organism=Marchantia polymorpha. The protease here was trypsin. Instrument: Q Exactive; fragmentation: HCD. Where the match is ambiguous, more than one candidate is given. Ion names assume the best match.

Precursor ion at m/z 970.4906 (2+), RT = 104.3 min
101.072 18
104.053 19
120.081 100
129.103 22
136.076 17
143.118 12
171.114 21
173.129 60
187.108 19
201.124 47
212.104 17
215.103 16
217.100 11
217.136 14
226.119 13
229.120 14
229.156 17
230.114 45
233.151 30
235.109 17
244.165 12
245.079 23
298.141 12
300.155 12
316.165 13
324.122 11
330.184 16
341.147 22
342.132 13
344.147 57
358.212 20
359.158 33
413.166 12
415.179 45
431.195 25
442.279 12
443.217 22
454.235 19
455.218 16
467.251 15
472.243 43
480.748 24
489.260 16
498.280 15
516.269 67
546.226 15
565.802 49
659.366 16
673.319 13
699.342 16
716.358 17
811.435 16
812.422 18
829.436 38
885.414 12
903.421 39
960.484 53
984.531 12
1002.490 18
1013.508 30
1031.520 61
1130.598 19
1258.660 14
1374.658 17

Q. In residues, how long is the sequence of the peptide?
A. 17 amino acid residues.

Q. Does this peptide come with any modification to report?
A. No.

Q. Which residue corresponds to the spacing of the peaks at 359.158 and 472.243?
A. The difference is 113.085, which corresponds to leucine or isoleucine (L/I), residue mass 113.084.

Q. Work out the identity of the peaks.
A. 233.151: y2 +IT, 467.251: y4 +FS, 230.114: b2 +QT, 359.158: b3 +E, 472.243: b4 +L, 716.358: b6 +PF, 829.436: b7 +L, 960.484: b8 +M, 1031.520: b9 +A, 1130.598: b10 +V, 1374.658: b12 +ED, 212.104: b2-H2O, 341.147: b3-H2O, 342.132: b3-NH3, 454.235: b4-H2O, 455.218: b4-NH3, 699.342: b6-NH3, 811.435: b7-H2O, 812.422: b7-NH3, 1013.508: b9-H2O, 101.072: a1, 143.118: internal AV-CO, 171.114: internal AV, 173.129: internal SI-CO, 187.108: internal DV-CO, 201.124: internal SI, 215.103: internal DV, 217.100: internal FS-H2O, 229.120: internal VE, 235.109: internal FS, 245.079: internal ED, 300.155: internal AVE, 344.147: internal VED, 358.212: internal LPF, 431.195: internal MAVE, 443.217: internal VEDV, 104.053: M immonium, 120.081: F immonium

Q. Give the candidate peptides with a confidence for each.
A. QTELPFLMAVEDVFSIT
Match probability: 99%

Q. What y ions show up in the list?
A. y2 and y4.